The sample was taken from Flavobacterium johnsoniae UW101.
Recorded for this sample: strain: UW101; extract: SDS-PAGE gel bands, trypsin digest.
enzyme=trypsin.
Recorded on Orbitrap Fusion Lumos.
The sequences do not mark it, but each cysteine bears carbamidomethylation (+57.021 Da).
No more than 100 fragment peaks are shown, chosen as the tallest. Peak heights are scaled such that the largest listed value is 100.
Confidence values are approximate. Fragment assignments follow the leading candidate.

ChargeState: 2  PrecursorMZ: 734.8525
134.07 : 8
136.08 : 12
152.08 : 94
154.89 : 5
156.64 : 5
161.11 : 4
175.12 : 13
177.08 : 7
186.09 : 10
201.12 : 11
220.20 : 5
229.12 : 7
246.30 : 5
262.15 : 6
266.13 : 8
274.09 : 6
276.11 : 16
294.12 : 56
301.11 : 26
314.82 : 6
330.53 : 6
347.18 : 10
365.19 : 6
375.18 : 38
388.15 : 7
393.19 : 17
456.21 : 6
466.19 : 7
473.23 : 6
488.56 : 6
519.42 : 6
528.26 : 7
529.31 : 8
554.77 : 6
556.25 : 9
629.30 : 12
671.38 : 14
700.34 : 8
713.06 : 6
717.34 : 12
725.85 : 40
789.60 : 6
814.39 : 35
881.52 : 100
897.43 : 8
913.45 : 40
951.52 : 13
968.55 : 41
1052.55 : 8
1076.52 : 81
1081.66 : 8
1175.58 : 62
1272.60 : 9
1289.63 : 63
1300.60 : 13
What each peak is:
136.08 → Imm-Y
152.08 → a1
175.12 → y1
186.09 → int. NA
262.15 → y2
266.13 → a2
276.11 → b2-H2O
294.12 → b2
365.19 → a3
375.18 → b3-H2O
393.19 → b3
528.26 → a4
556.25 → b4
629.30 → y5
700.34 → y6
725.85 → precursor-H2O++
814.39 → y7
897.43 → b8
913.45 → y8
1076.52 → y9
1175.58 → y10
1272.60 → y11-NH3
1289.63 → y11
Potential peptides:
#1 [Acetyl]-HNVYVNAGFYSR (prob. 0.85)
PTMs: acetylation on the N-terminus | Elemental formula: C67H93N19O19 | Calculated mass: 1467.6895 Da | Backbone bonds with an ion: 10 of 11 | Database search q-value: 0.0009 | Order not fixed by the main ion series: F9-Y10